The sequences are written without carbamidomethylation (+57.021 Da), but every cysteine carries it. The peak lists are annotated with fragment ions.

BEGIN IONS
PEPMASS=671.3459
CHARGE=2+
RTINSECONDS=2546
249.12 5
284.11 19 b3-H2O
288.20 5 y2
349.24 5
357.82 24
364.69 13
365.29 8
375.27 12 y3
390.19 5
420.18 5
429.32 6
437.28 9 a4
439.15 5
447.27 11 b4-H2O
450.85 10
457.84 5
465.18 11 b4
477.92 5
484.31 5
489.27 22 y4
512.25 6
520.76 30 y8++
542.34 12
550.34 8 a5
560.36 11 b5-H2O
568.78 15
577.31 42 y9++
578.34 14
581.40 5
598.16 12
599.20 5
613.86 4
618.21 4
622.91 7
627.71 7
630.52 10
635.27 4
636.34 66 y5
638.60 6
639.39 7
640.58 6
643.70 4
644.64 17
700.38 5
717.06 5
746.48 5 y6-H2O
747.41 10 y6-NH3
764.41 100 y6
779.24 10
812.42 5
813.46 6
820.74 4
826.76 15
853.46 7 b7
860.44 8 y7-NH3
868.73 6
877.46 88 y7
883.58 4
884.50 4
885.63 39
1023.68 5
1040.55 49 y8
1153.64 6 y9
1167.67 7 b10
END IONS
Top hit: STLYLQM[+15.9949]NSLR (99%)
Formula: C57H96N16O19S; Monoisotopic mass: 1340.6758 Da; Precursor mass error: +1.1 ppm; Backbone bonds with an ion: 9 of 10; Neutral mass: 1340.677 Da; Order taken from the database: S1-T2

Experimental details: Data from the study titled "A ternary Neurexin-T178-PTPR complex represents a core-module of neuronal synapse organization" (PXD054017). Species listed for the study: Mus musculus and Rattus norvegicus. Sample conditions: material: brain membrane fraction; treatment: affinity purification with anti-NLGN3; method: Orbitrap Elite, CID top10. The protein sample was treated with trypsin for digestion. The fragmentation method was CID. Fragments were measured at unit resolution, so match them within 0.5 m/z.